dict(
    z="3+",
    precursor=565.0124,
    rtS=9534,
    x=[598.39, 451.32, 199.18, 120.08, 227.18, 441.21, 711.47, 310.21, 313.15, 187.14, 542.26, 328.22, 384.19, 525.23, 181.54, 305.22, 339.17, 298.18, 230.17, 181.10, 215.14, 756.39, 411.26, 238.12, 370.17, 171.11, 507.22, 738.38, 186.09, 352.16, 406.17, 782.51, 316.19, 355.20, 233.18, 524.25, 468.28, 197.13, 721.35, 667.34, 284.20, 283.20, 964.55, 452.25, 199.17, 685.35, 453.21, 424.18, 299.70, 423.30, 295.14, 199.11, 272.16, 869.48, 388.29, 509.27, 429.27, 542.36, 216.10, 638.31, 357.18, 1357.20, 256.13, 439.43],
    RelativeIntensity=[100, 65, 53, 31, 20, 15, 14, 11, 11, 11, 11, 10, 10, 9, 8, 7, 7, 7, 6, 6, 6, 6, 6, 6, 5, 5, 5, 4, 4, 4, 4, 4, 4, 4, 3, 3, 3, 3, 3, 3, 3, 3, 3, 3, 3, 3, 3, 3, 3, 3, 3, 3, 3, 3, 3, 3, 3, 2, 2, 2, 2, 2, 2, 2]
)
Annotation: 598.39 -> y2, 451.32 -> y1, 199.18 -> a2, 120.08 -> imm F, 227.18 -> b2, 711.47 -> y3, 310.21 -> b3-H2O, 313.15 -> PTN internal, 187.14 -> IT-CO internal, 328.22 -> b3, 384.19 -> PTNA internal, 305.22 -> tag ion, 298.18 -> TLT-H2O internal, 181.10 -> PT-H2O internal, 215.14 -> IT internal, 238.12 -> TGP-H2O internal, 370.17 -> GPTN internal, 171.11 -> PT-CO internal, 186.09 -> NA internal, 782.51 -> y4, 316.19 -> TLT internal, 197.13 -> IT-H2O internal, 964.55 -> b10-H2O, 299.70 -> y2²⁺, 423.30 -> b4-H2O, 295.14 -> PTN-H2O internal, 199.11 -> PT internal, 272.16 -> LTG internal, 429.27 -> ITLT internal, 542.36 -> b5, 216.10 -> TN internal, 357.18 -> TGPT internal, 256.13 -> TGP internal
Peptide: IITLTGPTNAIFK(tmtpro) (prob. 0.99)
Modified residues: a TMTpro tag on K13; Chemical formula: C73[13C]7H134N16[15N]2O21; Mass error: +0.4 ppm; Share of listed intensity explained: 75%; Bond coverage: 7 of 12; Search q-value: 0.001; Protein match: Poly(rC)-binding protein 1 (Pcbp1, P60335); Organism: Mus musculus

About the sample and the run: Organism of origin: Mus musculus. Cortex synaptic (Triton-insoluble) fraction; urea/thiourea extraction, barocycler trypsin digestion, TMTpro 16plex labelling, high-pH reversed-phase fractionation with concatenation; nanoLC C18 on Orbitrap Eclipse with FAIMS (CV -45/-60/-75), HCD MS2. Sample conditions: strain: Ts65Dn x B6C3F1 offspring; material: cerebral cortex synaptic fraction; extract: Triton-insoluble synaptic fraction. Peptides were produced with trypsin as the protease.